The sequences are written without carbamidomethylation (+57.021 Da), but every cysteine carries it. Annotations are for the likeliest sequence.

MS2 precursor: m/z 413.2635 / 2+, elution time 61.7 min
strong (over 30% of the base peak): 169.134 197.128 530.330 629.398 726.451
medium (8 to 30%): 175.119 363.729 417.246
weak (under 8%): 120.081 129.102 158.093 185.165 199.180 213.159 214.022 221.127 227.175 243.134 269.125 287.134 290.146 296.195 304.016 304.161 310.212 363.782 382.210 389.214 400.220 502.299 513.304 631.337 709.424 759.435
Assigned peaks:
y1-NH3 158.093
a2 169.134
y1 175.119
VI-CO internal 185.165
b2 197.128
IL-CO internal 199.180
VI internal 213.159
IL internal 227.175
LE internal 243.134
y2-NH3 287.134
b3 296.195
y2 304.161
PVI internal 310.212
y6²⁺ 363.729
y3-NH3 400.220
y3 417.246
y4-NH3 513.304
y4 530.330
y5 629.398
y6-NH3 709.424
y6 726.451
Best candidate: VPVILER
Match confidence: 0.99
Monoisotopic mass: 824.5120 Da; Bonds covered: 6 of 6; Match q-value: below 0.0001; Source protein: Elongation factor G (fusA, A0AAI8MNR2); Position in protein: 394-400; Species: Helicobacter cinaedi
Looks chimeric with: NDTFKELVDR (3+), giving y2 290.146, y3 389.214, y4 502.299, y5 631.337, y6 759.435

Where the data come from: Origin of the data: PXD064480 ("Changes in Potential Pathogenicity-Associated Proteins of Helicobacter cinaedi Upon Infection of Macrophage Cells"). Sample origin: Helicobacter cinaedi CCUG 18818 = ATCC BAA-847. Recorded for this sample: strain: ATCC BAA-847. The peptides result from digestion with trypsin. Instrument for these spectra: Q Exactive HF.